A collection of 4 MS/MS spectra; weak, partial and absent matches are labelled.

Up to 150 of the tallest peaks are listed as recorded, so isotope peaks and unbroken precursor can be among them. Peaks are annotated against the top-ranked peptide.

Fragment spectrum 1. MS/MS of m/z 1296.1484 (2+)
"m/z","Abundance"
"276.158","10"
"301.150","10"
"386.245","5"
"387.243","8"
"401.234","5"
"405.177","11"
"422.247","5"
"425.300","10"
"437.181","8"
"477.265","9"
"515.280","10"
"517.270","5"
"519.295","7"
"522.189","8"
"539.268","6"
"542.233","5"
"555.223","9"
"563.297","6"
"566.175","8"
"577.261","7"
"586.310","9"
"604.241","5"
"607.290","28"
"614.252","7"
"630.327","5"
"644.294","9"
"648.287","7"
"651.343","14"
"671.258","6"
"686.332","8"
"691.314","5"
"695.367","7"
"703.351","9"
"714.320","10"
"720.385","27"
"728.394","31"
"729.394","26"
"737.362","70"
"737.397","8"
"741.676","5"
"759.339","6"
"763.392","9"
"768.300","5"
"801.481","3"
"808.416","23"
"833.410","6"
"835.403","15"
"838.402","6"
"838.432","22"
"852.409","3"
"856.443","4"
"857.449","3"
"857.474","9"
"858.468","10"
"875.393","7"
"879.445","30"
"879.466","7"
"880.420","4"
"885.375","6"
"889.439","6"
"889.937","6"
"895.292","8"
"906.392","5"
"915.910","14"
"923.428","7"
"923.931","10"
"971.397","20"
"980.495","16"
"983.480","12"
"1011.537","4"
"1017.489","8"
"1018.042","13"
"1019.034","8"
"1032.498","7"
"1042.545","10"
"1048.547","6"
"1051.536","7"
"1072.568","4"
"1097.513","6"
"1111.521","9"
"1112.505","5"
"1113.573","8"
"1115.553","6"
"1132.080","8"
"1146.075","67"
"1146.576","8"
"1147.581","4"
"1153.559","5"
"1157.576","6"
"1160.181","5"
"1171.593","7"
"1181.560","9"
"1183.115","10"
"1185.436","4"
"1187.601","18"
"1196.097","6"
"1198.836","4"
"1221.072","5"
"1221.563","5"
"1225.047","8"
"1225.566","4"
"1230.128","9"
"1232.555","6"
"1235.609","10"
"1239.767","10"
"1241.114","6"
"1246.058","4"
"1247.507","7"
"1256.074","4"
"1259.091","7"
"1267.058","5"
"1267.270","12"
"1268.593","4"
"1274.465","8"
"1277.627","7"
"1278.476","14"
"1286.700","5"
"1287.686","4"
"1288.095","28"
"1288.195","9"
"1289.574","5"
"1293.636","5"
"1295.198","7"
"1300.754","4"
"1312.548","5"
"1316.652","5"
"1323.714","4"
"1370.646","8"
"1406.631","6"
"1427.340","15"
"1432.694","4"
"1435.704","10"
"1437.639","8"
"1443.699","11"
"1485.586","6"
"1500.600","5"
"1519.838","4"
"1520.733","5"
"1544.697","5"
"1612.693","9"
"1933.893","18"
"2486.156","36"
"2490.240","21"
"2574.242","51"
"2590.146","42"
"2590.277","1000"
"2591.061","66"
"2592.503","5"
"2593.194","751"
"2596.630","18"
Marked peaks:
1146.075 y(21)++
728.394 y(6)
729.394 y(6) isotope
838.432 y(7)-H2O
971.397 b(10)
301.150 b(3)
1042.545 y(8)
1181.560 b(12)
1230.128 y(23)-H2O++
1146.576 y(21)++ isotope
1113.573 y(9)
1268.593 b(13)
1323.714 y(11)
856.443 y(7)
857.449 y(7) isotope
Sequence: NSVPADEGNSPLSPLAWQPLENQK
Est. probability: 60%
Competing matches: -

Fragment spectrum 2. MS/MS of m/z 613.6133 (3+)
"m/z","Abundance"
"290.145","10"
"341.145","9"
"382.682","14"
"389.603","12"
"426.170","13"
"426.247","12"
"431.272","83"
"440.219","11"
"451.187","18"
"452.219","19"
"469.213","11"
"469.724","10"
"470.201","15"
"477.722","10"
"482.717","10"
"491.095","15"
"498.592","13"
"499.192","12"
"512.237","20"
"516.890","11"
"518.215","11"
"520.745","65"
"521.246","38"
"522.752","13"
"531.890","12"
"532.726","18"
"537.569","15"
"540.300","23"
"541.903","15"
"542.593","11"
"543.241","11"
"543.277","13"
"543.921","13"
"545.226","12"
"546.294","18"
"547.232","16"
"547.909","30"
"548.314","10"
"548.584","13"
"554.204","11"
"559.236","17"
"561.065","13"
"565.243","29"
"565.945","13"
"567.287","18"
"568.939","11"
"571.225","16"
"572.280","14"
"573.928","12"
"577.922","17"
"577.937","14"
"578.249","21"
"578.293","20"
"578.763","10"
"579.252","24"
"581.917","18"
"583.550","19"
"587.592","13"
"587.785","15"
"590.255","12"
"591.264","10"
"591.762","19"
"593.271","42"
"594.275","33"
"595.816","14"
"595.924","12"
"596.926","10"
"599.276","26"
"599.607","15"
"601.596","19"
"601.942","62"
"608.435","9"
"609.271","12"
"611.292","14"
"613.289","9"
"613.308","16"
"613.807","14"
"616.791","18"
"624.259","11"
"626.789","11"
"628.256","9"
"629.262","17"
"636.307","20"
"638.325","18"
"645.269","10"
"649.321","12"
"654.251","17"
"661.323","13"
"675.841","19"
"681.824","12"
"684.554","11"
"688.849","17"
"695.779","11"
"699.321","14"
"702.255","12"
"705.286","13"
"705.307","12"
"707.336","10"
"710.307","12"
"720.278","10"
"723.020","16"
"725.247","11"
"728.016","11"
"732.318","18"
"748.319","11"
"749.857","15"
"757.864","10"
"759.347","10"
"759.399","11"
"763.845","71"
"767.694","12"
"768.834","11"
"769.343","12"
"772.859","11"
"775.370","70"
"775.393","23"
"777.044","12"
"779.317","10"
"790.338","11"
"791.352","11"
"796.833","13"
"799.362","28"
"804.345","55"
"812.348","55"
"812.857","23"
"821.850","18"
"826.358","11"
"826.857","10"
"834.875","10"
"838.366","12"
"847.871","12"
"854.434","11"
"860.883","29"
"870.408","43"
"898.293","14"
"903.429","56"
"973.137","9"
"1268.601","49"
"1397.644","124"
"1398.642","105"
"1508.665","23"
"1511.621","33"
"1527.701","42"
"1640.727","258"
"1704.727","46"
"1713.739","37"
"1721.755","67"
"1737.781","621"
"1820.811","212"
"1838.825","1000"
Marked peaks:
1838.825 prec
1737.781 y(14)
1640.727 y(13)
1397.644 y(11)
1398.642 y(11) isotope
431.272 y(3)
763.845 y(12)++
775.370 y(6)
520.745 y(8)++
903.429 y(7)
812.348 y(13)-NH3++
1268.601 y(10)
521.246 y(8)++ isotope
860.883 y(14)-NH3++
1508.665 y(12)-H2O
812.857 y(13)-NH3++ isotope
512.237 y(8)-NH3++
452.219 y(7)++
546.294 y(4)
699.321 y(11)++
661.323 y(5)
554.204 b(5)-NH3
695.779 b(12)-H2O++
341.145 PNE internal
Sequence: TPNEEIDHQNDDQRK
Est. probability: 99%
Competing matches: -

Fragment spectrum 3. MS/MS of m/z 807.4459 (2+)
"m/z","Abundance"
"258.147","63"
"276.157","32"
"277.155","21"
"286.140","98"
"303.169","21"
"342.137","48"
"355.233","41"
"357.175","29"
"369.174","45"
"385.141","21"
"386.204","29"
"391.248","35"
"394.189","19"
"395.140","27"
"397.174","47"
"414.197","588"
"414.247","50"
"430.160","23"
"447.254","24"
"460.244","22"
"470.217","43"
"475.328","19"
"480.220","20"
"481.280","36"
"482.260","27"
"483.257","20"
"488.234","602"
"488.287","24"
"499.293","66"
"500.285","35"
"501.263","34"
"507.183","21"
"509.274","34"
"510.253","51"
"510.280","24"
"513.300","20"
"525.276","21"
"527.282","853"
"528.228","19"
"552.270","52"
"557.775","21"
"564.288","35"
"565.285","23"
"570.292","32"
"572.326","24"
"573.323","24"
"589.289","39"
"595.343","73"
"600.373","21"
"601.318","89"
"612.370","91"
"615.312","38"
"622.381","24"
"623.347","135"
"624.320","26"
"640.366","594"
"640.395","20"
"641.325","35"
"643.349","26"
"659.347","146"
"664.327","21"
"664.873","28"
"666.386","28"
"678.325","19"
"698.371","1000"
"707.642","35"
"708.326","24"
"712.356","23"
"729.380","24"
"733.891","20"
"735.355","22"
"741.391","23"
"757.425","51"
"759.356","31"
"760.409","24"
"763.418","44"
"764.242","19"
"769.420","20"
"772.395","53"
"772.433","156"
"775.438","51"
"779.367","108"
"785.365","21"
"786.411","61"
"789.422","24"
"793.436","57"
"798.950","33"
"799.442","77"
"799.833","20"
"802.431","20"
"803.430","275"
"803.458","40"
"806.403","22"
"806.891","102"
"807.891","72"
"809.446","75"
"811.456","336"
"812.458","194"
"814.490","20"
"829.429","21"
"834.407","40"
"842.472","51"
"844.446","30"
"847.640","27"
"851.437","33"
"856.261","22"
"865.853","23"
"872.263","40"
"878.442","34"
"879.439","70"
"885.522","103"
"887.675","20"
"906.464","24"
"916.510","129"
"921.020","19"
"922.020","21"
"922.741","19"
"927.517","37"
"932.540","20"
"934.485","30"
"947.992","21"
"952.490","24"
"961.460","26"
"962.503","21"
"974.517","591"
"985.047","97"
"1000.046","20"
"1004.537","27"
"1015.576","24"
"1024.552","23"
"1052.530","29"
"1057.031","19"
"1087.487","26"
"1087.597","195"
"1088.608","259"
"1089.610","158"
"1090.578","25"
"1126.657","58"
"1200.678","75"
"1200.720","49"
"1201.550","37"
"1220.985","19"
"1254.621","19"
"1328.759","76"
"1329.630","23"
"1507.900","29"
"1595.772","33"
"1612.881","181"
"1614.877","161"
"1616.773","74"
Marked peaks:
488.234 b(5)
772.433 y(8)
659.347 y(7)
885.522 y(9)
601.318 b(6)
1126.657 y(11)
842.472 b(8)
414.247 y(4)
470.217 b(5)-H2O
641.325 y(7)-H2O
798.950 prec-NH3++
572.326 y(6)
729.380 b(7)
573.323 a(6)
712.356 b(7)-NH3
1024.552 b(10)-H2O
460.244 a(5)
Sequence: SEASLLQLLSGTPAAR
Est. probability: 90%
Competing matches: -

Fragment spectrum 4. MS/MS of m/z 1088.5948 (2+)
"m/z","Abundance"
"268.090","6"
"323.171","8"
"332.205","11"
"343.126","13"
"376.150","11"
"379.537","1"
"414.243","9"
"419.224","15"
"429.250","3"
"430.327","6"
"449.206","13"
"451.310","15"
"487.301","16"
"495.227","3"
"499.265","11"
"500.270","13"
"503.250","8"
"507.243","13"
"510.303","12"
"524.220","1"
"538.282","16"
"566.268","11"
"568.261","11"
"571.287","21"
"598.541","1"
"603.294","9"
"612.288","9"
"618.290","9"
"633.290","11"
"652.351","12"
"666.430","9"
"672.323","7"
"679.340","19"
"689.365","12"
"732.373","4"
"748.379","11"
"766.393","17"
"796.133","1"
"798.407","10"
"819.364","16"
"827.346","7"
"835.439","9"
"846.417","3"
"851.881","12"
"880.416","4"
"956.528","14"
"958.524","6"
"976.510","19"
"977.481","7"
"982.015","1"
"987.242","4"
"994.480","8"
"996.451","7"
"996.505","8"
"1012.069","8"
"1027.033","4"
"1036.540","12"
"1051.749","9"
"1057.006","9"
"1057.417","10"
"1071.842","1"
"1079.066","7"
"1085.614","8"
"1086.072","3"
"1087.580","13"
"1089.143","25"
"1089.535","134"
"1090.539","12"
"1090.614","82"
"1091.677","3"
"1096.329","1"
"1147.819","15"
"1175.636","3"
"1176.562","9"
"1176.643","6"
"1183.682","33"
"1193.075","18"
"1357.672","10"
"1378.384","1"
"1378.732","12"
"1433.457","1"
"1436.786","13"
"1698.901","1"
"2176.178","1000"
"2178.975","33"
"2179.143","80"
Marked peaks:
1183.682 y(11)
679.340 b(6)
766.393 b(7)
487.301 y(4)
956.528 y(9)
689.365 y(6)
566.268 b(5)
748.379 b(7)-H2O
880.416 b(8)
Sequence: AFEAFLSNIVKPVASDIQAR
Est. probability: 90%
Competing matches: -

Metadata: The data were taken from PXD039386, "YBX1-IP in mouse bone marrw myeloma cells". Organism of origin: Mus musculus. Sample conditions: material: bone marrow myeloma cells; treatment: immunoprecipitation with anti-YBX1 antibody; extract: YBX1 immunoprecipitate, in-gel trypsin digest. The sample was digested using trypsin. The fragmentation method was CID, and the measurements were made on Q Exactive HF.